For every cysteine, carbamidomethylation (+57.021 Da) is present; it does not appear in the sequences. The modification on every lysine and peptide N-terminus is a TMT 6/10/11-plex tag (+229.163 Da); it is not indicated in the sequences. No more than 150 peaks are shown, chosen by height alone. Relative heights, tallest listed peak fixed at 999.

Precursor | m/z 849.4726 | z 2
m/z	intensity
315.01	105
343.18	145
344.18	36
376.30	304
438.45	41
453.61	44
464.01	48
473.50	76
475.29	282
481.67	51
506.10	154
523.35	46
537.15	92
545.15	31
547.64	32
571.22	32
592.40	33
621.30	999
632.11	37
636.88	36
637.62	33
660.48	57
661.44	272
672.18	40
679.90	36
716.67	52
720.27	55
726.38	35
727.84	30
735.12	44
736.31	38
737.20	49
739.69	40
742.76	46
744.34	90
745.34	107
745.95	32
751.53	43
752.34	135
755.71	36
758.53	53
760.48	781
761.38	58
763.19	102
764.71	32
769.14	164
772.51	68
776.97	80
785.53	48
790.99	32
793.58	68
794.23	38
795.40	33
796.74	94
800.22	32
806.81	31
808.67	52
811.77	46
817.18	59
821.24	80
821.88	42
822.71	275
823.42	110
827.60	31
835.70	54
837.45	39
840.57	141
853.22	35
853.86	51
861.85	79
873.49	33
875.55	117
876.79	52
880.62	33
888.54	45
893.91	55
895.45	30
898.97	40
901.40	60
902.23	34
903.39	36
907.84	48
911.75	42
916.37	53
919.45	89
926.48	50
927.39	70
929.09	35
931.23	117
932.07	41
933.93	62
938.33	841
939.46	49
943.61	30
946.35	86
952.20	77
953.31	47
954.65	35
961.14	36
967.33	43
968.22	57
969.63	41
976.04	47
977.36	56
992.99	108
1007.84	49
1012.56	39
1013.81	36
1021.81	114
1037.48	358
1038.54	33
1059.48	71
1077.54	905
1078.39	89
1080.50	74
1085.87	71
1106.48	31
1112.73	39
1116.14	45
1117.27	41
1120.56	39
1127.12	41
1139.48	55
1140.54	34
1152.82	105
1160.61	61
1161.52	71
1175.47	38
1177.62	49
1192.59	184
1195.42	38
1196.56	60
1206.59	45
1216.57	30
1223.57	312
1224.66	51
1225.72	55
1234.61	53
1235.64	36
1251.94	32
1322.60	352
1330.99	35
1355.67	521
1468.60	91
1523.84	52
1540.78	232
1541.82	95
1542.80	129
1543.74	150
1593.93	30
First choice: LYDMADVWVK - firm
Mods: only the fixed ones
Elemental formula: C74[13C]8H126N14[15N]2O20S
Calculated monoisotopic mass: 1696.9264 Da
Mass error: +2.5 ppm
Explained intensity: 49%
From protein: Exocyst complex component 4 (EXOC4, Q96A65)
Protein positions: 379-388
Species: Homo sapiens
Measured neutral mass: 1696.931 Da
Order taken from the database: none
Ion assignments: 343.18 [b1]; 376.30 [y1]; 475.29 [y2]; 621.30 [b3]; 661.44 [y3]; 752.34 [b4]; 760.48 [y4]; 761.38 [y4 isotope]; 823.42 [b5]; 840.57 [p-H2O++]; 875.55 [y5]; 938.33 [b6]; 939.46 [b6 isotope]; 1037.48 [b7]; 1038.54 [b7 isotope]; 1077.54 [y7]; 1078.39 [y7 isotope]; 1192.59 [y8]; 1223.57 [b8]; 1224.66 [b8 isotope]; 1322.60 [b9]; 1355.67 [y9]

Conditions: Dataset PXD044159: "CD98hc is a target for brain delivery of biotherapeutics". The sample derives from Homo sapiens. The protease here was trypsin. Mass spectrometer: Orbitrap Fusion. Fragmentation method: CID. Fragment tolerance: 0.5 m/z.